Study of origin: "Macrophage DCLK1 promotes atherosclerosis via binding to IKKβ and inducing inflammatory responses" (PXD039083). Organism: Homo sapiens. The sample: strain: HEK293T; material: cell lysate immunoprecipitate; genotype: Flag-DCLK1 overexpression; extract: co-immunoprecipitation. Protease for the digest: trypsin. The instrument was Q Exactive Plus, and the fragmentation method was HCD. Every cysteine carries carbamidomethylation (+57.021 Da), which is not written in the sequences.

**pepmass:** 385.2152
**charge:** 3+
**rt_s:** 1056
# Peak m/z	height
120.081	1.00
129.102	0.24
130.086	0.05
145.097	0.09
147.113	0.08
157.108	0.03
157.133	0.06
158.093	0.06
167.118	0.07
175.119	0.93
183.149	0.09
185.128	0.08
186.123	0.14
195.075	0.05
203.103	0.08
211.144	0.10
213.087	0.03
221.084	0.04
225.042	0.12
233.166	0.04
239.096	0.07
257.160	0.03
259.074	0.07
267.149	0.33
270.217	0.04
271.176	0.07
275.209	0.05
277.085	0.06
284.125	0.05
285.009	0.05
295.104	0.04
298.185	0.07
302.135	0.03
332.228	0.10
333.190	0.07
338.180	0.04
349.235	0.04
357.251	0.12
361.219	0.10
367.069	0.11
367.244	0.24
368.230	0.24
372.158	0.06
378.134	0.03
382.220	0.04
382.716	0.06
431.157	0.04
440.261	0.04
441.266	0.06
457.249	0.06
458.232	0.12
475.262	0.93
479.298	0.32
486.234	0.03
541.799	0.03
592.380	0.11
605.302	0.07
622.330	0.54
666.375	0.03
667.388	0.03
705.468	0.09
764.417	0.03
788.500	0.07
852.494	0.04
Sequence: ATEM[Oxidation]LIFGKK, probability 0.99
Calculated monoisotopic mass: 1152.6213 Da | Explained intensity: 30% | Source protein: Enoyl-CoA delta isomerase 2 (ECI2, O75521) | Protein positions: 296-305 | Observed mass: 1152.624 Da
Peak assignments: 120.081 is immonium F; 129.102 is y1-H2O; 130.086 is y1-NH3; 145.097 is a2; 147.113 is y1; 275.209 is y2; 284.125 is b3-H2O; 302.135 is b3; 332.228 is y3; 333.190 is int FGK; 378.134 is int TEM[Oxidation]; 431.157 is b4-H2O; 479.298 is y4; 541.799 is y9²⁺; 592.380 is y5; 705.468 is y6; 788.500 is y7-CH4SO; 852.494 is y7